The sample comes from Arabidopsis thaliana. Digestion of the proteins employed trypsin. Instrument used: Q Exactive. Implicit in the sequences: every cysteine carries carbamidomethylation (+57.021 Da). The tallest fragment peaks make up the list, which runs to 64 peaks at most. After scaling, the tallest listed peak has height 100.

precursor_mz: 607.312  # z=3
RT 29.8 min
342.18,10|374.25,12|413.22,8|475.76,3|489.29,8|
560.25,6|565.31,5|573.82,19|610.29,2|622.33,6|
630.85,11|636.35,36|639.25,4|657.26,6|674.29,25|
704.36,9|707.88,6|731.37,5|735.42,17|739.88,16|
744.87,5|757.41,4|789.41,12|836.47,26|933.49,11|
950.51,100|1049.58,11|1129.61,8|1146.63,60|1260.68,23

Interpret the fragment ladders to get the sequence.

The neutral mass calculated from the precursor m/z 607.312 and charge 3+ is 1818.914 Da.

y ladder from the C-terminus, baseline water + proton = 19.018:
y(n) 374.25: +355.23 = an open gap
y(n) 489.29: +115.04 = D
y(n) 636.35: +147.06 = F
y(n) 735.42: +99.07 = V
y(n) 836.47: +101.05 = T
y(n) 950.51: +114.04 = N
y(n) 1049.58: +99.07 = V
y(n) 1146.63: +97.05 = P
y(n) 1260.68: +114.05 = N
End of the y ladder to MH+: 559.24 = an open gap

b series (read from the N-terminus; start 1.007, a proton):
b(n) 342.18: +341.17 = an open gap
b(n) 413.22: +71.04 = A
b(n) 560.25: +147.03 = M(+15.99)
b(n) 674.29: +114.04 = N

Together the steps give (341.17 Da)AM[+15.9949]NPVNTVFD(355.23 Da), with each open stretch written as its mass.

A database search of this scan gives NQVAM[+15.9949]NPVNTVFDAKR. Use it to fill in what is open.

The gap of 341.17 is NQV, calculated 341.170.
The gap of 355.23 is AKR, calculated 355.233.
Its calculated mass is 1818.905 Da, and the precursor gives 1818.914.

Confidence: 0.99
Peak annotations: 950.51 is y8 | 1146.63 is y10 | 636.35 is y5 | 836.47 is y7 | 674.29 is b6 | 1260.68 is y11 | 573.82 is y10^2 | 735.42 is y6 | 739.88 is y13^2 | 789.41 is y14^2 | 374.25 is y3 | 933.49 is y8-NH3 | 630.85 is y11^2 | 1049.58 is y9 | 342.18 is b3 | 704.36 is y12^2 | 1129.61 is y10-NH3 | 489.29 is y4 | 413.22 is b4 | 560.25 is b5 | 622.33 is y11-NH3^2 | 657.26 is b6-NH3 | 707.88 is y13-CH4SO^2 | 565.31 is y10-NH3^2 | 731.37 is y13-NH3^2 | 757.41 is y14-CH4SO^2 | 475.76 is y8^2